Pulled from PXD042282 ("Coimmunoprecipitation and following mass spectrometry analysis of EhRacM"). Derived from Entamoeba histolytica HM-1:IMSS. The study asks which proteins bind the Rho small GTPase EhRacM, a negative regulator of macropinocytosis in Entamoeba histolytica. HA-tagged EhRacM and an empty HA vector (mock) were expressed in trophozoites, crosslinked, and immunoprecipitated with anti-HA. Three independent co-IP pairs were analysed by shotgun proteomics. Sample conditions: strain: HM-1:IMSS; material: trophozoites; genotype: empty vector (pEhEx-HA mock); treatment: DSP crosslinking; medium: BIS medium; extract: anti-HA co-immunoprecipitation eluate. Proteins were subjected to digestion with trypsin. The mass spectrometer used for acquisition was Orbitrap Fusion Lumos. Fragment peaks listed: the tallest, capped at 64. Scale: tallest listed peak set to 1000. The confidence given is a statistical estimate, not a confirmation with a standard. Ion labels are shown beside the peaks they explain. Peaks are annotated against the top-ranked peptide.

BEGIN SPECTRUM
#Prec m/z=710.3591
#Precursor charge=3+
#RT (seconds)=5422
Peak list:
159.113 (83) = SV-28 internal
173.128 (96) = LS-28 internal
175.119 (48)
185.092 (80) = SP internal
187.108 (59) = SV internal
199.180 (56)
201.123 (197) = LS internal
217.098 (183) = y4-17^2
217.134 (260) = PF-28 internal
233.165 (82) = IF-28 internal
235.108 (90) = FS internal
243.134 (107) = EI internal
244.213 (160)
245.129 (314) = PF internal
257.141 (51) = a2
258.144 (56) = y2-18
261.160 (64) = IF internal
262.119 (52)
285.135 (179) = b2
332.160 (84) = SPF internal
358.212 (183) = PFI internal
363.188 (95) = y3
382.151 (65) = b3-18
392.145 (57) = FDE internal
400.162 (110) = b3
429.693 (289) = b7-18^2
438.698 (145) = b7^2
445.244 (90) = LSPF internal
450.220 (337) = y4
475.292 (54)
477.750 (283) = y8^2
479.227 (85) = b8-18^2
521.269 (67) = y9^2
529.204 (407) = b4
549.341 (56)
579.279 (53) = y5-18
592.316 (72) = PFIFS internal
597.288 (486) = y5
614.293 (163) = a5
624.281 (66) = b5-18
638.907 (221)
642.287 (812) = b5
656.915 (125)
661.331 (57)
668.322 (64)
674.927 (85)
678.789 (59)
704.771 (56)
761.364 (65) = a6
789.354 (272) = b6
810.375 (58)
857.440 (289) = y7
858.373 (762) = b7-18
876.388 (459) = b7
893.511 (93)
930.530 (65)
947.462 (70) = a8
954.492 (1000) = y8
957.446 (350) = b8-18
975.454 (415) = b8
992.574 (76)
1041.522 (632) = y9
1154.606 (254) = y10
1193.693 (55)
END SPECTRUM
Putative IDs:
1) HFDEIFSVLSPFIFSSEK (confidence 0.99)
Modifications: none
Molecular formula: C102H145N21O29
Mass error: +1.8 ppm
Bond coverage: 13 of 17
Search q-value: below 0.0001
Protein match: 60S ribosomal protein L7, putative (EHI_141990, C4LW44)
Position in protein: 204-221
Taxon: Entamoeba histolytica
Neutral mass: 2128.055 Da
Order not fixed by the main ion series: H1-F2, F12-I13, S16-K18